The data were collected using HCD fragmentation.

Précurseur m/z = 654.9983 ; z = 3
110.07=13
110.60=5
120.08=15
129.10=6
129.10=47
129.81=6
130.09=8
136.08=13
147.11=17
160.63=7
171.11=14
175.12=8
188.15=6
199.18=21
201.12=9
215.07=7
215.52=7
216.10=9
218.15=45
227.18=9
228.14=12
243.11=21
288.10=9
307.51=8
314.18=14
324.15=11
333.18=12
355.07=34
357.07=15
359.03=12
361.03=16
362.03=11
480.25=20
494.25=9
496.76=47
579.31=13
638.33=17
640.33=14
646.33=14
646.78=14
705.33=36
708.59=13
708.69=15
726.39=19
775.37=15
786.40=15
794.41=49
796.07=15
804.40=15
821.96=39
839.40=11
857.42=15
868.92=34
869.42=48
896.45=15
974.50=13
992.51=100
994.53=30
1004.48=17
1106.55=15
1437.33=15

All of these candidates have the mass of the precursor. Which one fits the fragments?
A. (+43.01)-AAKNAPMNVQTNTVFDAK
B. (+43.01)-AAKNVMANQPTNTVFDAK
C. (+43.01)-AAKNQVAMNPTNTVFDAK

Answer: C
The b and y ions that match come to 7 for A, 9 for B and 11 for C.

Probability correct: 0.99
Ion assignments: 120.08 [Imm-F], 129.10 [y1-H2O], 130.09 [y1-NH3], 147.11 [y1], 201.12 [y2-NH3], 218.15 [y2], 314.18 [b3], 333.18 [y3], 480.25 [y4], 496.76 [y9²⁺], 579.31 [y5], 638.33 [b6-NH3], 726.39 [b7], 794.41 [y7], 974.50 [y9-H2O], 992.51 [y9], 1106.55 [y10]